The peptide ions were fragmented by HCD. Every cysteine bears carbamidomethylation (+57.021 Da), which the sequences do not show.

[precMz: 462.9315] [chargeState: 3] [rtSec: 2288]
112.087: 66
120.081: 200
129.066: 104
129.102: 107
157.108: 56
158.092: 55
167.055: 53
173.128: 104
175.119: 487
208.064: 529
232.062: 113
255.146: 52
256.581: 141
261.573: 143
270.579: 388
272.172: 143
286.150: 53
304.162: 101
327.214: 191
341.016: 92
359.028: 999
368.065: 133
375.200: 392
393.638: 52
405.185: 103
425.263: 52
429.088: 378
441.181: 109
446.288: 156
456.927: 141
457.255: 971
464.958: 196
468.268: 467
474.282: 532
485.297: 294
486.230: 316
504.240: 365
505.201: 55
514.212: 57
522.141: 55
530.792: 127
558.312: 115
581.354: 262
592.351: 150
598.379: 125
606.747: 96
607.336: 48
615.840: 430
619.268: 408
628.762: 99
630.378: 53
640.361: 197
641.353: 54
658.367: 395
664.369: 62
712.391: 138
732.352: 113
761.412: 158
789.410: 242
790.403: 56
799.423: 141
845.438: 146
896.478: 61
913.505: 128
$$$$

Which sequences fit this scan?
1. RAVFPSMIGRPR	99%

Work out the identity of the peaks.
m/z 175.119: y(1)
m/z 272.172: y(2)
m/z 485.297: y(4)
m/z 598.379: y(5)
m/z 913.505: y(8)
m/z 457.255: y(8)^2
m/z 530.792: y(9)^2
m/z 615.840: y(11)^2
m/z 327.214: b(3)
m/z 474.282: b(4)
m/z 658.367: b(6)
m/z 789.410: b(7)
m/z 558.312: b(10)^2
m/z 157.108: y(1)-H2O
m/z 158.092: y(1)-NH3
m/z 255.146: y(2)-NH3
m/z 468.268: y(4)-NH3
m/z 581.354: y(5)-NH3
m/z 712.391: y(6)-NH3
m/z 799.423: y(7)-NH3
m/z 896.478: y(8)-NH3
m/z 607.336: y(11)-NH3^2
m/z 640.361: b(6)-H2O
m/z 446.288: a(4)
m/z 761.412: a(7)
m/z 456.927: prec-H2O^3
m/z 112.087: imm R-NH3
m/z 120.081: imm F

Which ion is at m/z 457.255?
At m/z 457.255: y(8)^2, corresponding to the last 8 residues (PSMIGRPR), charge 2+.

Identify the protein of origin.
Beta-actin-like protein 2 (ACTBL2, Q562R1), residues 29 to 40.

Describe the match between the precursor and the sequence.
Calculated m/z 462.9311 implies an error of +0.9 ppm.

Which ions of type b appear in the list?
b3, b4, b6, b7 and b10.